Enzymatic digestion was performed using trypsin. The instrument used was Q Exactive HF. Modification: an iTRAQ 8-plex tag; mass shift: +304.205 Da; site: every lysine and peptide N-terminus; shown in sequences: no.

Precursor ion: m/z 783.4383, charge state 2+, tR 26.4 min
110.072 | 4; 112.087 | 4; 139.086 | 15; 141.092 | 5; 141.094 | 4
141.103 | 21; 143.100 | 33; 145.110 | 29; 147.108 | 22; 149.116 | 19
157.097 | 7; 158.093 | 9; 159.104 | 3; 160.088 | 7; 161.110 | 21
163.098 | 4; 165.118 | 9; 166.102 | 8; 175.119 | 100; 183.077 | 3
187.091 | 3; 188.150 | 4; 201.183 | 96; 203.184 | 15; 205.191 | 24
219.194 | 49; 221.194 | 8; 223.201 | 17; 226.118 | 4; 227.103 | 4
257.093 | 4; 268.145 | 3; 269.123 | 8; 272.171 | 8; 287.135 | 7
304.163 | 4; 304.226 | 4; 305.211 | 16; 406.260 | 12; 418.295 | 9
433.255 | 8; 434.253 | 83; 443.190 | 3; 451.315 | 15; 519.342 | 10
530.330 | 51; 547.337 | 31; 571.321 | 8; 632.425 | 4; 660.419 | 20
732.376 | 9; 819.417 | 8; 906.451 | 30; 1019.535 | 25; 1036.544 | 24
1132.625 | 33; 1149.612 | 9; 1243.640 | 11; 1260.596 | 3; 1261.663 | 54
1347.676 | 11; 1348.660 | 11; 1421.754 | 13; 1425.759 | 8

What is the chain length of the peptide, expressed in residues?
Residues: 11.

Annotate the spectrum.
y1 (175.119); b1 (434.253); y4 (530.330); y10 (1132.625); b2 (547.337); y8 (906.451); y9 (1019.535); b7 (1036.544); b3 (660.419); whole tag (305.211); a1 (406.260); a2 (519.342); y1-NH3 (158.093); y6 (732.376); b8 (1149.612); y7 (819.417); y2-NH3 (287.135); imm R-NH3 (112.087); a3 (632.425); y2 (304.163)

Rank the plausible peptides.
ELLSSSDIIER
Match confidence: 0.99
Runners-up: -

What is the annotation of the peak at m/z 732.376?
You are looking at y6 at m/z 732.376, which corresponds to the last 6 residues (SDIIER), charge 1+.

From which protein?
Phospholipid phosphatase 3 (A0A3Q1FDP1), residues 296 to 306; number of other genes with the same peptide: 1.